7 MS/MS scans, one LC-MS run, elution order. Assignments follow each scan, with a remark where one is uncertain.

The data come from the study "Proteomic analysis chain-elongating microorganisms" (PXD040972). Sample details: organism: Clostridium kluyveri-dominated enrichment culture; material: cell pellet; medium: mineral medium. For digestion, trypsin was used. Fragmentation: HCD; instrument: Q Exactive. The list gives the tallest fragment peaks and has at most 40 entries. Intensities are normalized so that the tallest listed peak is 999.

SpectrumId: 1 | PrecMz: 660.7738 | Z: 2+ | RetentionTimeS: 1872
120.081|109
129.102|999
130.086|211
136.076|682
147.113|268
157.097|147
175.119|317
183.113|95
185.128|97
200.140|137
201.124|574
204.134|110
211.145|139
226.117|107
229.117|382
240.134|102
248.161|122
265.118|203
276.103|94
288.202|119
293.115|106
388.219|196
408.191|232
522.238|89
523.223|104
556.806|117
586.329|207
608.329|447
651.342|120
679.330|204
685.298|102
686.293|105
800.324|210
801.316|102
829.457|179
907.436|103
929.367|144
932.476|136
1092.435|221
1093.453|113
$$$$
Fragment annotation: y1-H2O 129.102, y1-NH3 130.086, imm. Y 136.076, y1 147.113, a2 201.124, b2 229.117, y2 248.161, y3 408.191, y4 522.238, y5 685.298, y6 800.324, y7 929.367, y8 1092.435
Peptide matches: {"VEYEN[Deamidated]YNC[Carbamidomethyl]TK": "likely", "VEYENYN[Deamidated]C[Carbamidomethyl]TK": "long shot"}
The fragments leave the site open.

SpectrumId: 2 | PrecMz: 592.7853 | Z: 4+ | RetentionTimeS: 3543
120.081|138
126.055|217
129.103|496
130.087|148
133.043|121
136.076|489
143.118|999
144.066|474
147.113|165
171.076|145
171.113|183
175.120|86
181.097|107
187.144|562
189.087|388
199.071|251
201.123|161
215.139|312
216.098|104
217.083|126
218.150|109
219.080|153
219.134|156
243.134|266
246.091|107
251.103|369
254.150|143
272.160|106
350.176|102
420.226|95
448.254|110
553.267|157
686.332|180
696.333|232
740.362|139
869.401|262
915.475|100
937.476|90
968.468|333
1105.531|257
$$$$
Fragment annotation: y1-H2O 129.103, y1-NH3 130.087, imm. C(cam) 133.043, imm. Y 136.076, y1 147.113, a2 189.087, b2-H2O 199.071, y2-NH3 201.123, b2 217.083, y2 218.150, y4 420.226, y6 686.332, y8 915.475, y16 2+ 937.476
Peptide matches: {"DTN[Deamidated]YC[Carbamidomethyl]TLDKIEVTKHEAMAK": "toss-up", "DTNYC[Carbamidomethyl]TLDKIEVTKHEAMAK picked at isotope +1": "long shot"}
A deamidated peptide is hard to tell from a heavier isotope of the unmodified one.

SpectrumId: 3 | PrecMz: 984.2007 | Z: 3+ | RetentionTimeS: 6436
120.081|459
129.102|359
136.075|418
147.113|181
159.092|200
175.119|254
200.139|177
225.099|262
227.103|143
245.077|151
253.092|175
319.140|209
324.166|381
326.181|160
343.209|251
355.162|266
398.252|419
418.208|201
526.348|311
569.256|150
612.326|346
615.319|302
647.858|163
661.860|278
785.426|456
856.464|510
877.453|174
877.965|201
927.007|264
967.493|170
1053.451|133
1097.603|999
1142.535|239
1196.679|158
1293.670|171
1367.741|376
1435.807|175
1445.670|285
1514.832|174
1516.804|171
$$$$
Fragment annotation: imm. F 120.081, y1 175.119, internal PE 227.103, internal DE 245.077, internal FGN 319.140, y3-NH3 326.181, y3 343.209, internal PEQ 355.162, b4 398.252, internal FGNV 418.208, b5 526.348, internal PEQVD 569.256, b11 2+ 612.326, y6 615.319, b12 2+ 661.860, y8 785.426, y9 856.464, b16 2+ 877.453, b17 2+ 927.007, y10-NH3 967.493, y11 1097.603, y12 1196.679, y13-NH3 1293.670, y14 1367.741, b13 1435.807, y15 1514.832
Peptide matches: {"RAGIKPEQVDEVIFGNVIQAGLGQSPAR picked at isotope +1": "very likely"}
Intensity explained: 69%; Cleavages seen: 13 of 27

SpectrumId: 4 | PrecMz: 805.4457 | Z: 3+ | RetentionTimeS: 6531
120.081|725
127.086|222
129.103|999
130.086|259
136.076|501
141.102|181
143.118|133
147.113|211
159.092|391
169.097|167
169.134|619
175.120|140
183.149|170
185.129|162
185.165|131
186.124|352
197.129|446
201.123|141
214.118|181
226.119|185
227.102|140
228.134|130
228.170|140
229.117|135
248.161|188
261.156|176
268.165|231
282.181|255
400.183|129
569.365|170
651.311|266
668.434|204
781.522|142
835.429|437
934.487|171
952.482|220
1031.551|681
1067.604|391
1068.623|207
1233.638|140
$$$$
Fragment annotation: imm. F 120.081, y1-H2O 129.103, y1-NH3 130.086, y1 147.113, b2 228.170, y2 261.156, internal PVA 268.165, internal LGND 400.183, b5 569.365, y5 651.311, b6 668.434, b7 781.522, y7 835.429, y9 1031.551, b10 1067.604, y11 1233.638
Peptide matches: {"VKLDLVLGNDITTPVAINEFNK picked at isotope +1": "very likely"}
Intensity explained: 49%; Cleavages seen: 11 of 21

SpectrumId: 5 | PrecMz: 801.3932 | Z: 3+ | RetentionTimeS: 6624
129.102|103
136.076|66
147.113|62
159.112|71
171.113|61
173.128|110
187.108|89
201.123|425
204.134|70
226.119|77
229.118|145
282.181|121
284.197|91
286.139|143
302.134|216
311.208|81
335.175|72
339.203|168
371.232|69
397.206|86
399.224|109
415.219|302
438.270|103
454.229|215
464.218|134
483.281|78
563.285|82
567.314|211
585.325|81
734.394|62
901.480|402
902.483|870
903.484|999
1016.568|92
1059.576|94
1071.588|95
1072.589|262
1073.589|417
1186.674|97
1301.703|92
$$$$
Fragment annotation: y1-H2O 129.102, imm. Y 136.076, y1 147.113, y2-NH3 187.108, y2 204.134, y4 464.218, y5 563.285
Peptide matches: {"M[Oxidation]GKIIGIDLGTTNSC[Carbamidomethyl]VYVMEGK": "long shot"}

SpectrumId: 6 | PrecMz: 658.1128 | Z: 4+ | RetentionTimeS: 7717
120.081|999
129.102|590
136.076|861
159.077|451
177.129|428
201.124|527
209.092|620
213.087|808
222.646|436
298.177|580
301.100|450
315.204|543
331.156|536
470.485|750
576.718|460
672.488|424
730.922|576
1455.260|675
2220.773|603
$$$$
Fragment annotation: b2 201.124, b3 298.177, y5 2+ 315.204
Peptide matches: {"TVPLSTSVRAEAVEATLQ[Deamidated]SGVLEIR picked at isotope +2": "toss-up", "TVPLSTSVRAEAVEATLQSGVLEIR picked at isotope +3": "long shot"}
A deamidated peptide is hard to tell from a heavier isotope of the unmodified one.

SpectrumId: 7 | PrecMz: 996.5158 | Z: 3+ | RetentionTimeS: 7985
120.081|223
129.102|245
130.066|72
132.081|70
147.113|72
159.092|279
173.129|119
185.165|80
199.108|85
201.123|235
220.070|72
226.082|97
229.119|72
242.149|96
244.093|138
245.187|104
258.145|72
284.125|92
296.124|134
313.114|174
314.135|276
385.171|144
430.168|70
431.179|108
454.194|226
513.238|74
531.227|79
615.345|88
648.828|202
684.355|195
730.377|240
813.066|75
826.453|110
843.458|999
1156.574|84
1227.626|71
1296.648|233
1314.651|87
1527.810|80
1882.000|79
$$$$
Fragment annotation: imm. W 159.092, y2 245.187, internal PTD-H2O 296.124, internal PTD 314.135, internal PTDA 385.171, internal DSVE 431.179, b6 615.345, b13-H2O 2+ 648.828, b7 730.377, b8 843.458, b11 1156.574, b12 1227.626, b13-H2O 1296.648, b13 1314.651
Peptide matches: {"KASNTIDIPTDASIVGIVDSVEWNESLI picked at isotope +1": "very likely"}
Intensity explained: 50%; Cleavages seen: 7 of 27